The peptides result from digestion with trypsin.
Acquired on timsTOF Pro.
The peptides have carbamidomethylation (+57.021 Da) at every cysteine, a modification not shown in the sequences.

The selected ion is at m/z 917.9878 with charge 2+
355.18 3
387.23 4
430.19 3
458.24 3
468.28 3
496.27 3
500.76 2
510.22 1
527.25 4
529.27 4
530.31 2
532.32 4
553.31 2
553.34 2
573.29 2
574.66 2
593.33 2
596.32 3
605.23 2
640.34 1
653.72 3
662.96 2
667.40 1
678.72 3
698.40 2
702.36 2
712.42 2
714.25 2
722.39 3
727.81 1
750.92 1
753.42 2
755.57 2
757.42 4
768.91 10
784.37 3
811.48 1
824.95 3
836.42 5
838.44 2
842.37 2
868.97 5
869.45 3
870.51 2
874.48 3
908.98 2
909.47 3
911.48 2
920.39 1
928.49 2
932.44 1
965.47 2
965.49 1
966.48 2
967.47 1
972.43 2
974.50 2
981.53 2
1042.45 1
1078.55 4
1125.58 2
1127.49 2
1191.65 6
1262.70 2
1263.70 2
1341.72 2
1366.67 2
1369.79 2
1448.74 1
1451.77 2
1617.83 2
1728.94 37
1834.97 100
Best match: VSISWALLEDKPMFAK (prob. 99%)
Mods: none | Calculated monoisotopic mass: 1833.9699 Da | Intensity explained: 48% | Bond coverage: 9 of 15 | Order taken from the database: V1-S2, I3-S4, D10-P12, M13-F14, A15-K16
Peak labels: 387.23 (b4) | 496.27 (y4) | 573.29 (b5) | 596.32 (y10^2) | 757.42 (b7) | 824.95 (y14^2) | 836.42 (y7) | 870.51 (b8) | 908.98 (parent-18^2) | 909.47 (parent-17^2) | 965.47 (y8) | 981.53 (b9-18) | 1078.55 (y9) | 1191.65 (y10) | 1262.70 (y11) | 1263.70 (y11 13C) | 1448.74 (y12) | 1617.83 (b14) | 1834.97 (parent)